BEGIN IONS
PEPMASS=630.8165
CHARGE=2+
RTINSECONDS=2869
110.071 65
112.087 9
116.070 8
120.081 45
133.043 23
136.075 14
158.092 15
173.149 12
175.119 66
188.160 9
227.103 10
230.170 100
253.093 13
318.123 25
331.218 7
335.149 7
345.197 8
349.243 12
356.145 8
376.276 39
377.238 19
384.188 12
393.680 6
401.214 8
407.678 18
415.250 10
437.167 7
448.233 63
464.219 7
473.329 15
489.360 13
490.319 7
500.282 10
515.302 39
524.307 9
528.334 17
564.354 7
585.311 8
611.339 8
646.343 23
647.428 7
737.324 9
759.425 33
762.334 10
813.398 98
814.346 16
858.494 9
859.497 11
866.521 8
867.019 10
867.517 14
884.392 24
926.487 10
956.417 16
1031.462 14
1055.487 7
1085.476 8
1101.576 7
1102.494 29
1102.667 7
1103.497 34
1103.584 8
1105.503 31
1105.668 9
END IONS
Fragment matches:
* 175.119 = y_1 +R
* 335.149 = y_2 +C[Carbamidomethyl]
* 448.233 = y_3 +I
* 737.324 = y_6 +SSD
* 884.392 = y_7 +F
* 377.238 = b_1 +[TMT6plex]-F
* 524.307 = b_2 +F
* 611.339 = b_3 +S
* 813.398 = b_5 +SD
* 926.487 = b_6 +I
* 158.092 = y_1-NH3
* 318.123 = y_2-NH3
* 349.243 = a_1
* 437.167 = internal-FSSD
* 112.087 = immonium R-NH3
* 120.081 = immonium F
* 133.043 = immonium C(cam)
* 230.170 = whole tag
First choice: [TMT6plex]-FFSSDIC[Carbamidomethyl]R
Probability correct: 99%
Chemical formula: C53[13C]4H86N13[15N]O16S
Monoisotopic mass: 1259.6171 Da
Backbone bonds with an ion: 6 of 7
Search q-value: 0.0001
From protein: Platelet glycoprotein 4 (Cd36, Q08857)
Location: 266-273
Taxon: Mus musculus
Residues the ladder does not order: S4-D5

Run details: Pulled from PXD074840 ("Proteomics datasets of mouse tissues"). The biological material was derived from Mus musculus. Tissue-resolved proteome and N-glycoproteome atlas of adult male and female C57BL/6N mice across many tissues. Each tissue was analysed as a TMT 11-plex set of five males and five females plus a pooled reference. Recorded for this sample: strain: C57BL/6N; sex: male and female mixed in TMT set. Digestion was done with trypsin. Tandem mass spectra were obtained on Orbitrap Exploris 240 by means of HCD fragmentation.